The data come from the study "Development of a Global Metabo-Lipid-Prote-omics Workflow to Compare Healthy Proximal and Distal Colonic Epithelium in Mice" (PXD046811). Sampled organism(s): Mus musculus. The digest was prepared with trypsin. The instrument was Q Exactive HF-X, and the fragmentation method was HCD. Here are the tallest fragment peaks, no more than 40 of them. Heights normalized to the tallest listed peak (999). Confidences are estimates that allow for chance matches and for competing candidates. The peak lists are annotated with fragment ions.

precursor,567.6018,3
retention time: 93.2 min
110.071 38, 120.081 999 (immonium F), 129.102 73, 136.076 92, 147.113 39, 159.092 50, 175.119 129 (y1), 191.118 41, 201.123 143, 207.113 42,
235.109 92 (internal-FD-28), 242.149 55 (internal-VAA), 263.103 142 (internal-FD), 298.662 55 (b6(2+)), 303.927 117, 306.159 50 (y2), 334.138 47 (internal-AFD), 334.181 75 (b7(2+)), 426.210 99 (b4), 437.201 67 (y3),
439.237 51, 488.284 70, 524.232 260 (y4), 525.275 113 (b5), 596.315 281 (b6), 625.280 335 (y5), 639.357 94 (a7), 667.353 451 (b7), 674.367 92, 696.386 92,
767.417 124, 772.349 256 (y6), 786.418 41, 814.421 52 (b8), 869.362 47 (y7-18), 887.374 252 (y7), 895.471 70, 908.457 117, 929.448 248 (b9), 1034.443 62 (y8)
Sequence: GRPDVAAFDFTSMMR, probability 99%
Mass error: +1.5 ppm | Explained intensity: 77% | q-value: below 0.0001 | Neutral mass: 1699.784 Da | Order not fixed by the main ion series: G1-D4